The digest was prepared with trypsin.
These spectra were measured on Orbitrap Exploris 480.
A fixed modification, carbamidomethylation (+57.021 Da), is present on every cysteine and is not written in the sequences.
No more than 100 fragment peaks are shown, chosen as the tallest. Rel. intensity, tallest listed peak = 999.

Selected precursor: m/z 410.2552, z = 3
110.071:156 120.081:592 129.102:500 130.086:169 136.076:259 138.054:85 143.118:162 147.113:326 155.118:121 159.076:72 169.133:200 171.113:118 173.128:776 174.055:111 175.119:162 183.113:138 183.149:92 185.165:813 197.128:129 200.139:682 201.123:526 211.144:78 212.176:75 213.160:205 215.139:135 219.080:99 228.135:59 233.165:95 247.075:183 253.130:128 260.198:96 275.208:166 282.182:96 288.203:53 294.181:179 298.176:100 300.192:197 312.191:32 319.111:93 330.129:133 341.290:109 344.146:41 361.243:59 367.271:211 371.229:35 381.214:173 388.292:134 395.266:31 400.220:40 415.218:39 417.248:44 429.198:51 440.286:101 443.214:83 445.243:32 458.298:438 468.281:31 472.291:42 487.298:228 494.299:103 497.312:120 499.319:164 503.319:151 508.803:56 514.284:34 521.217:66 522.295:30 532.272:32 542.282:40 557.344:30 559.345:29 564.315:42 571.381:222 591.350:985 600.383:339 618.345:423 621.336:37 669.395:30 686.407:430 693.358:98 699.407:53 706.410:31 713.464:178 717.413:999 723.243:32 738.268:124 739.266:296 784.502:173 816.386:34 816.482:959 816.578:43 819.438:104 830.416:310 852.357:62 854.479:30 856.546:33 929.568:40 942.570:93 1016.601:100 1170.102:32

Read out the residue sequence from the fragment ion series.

Precursor (3+) at m/z 410.2552: neutral mass 1227.744 Da.

From a start of water plus a proton (19.018), the y ions read from the C-terminal end:
y1 147.113: +128.095 = K
y2 275.208: +128.095 = K
y3 388.292: +113.084 = L/I
y4 503.319: +115.027 = D
y5 618.345: +115.026 = D
y6 717.413: +99.068 = V
y7 816.482: +99.069 = V
y8 929.568: +113.086 = L/I
y9 1016.601: +87.033 = S
Step from the final y ion to the whole peptide (MH+): 212.15 = a gap that fits L/I + V (order open)

b series, read from the N-terminus, beginning at a proton (1.007):
b2 213.160: +212.153 = a gap that fits L/I + V (order open)
b3 300.192: +87.032 = S

These steps get as far as [gap 212.153]SLVVDDLKK, leaving the gaps open. L is written for L/I.

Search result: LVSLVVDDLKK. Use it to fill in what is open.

LV accounts for the 212.153 gap (calc. 212.152).
The whole peptide comes to 1227.744 Da, against 1227.744 measured.

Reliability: firm, 99%
Fragment assignments: 129.102 (y1-H2O), 130.086 (y1-NH3), 147.113 (y1), 185.165 (a2), 213.160 (b2), 275.208 (y2), 282.182 (b3-H2O), 300.192 (b3), 330.129 (internal-VDD), 344.146 (internal-DDL), 388.292 (y3), 395.266 (b4-H2O), 429.198 (internal-VVDD), 443.214 (internal-VDDL), 503.319 (y4), 508.803 (y9(2+)), 618.345 (y5), 699.407 (y6-H2O), 717.413 (y6), 816.482 (y7), 929.568 (y8), 1016.601 (y9)
Further peaks fit a co-eluting peptide: MDLPTLK (2+), giving 247.075 (b2), 260.198 (y2), 361.243 (y3), 458.298 (y4), 571.381 (y5), 686.407 (y6)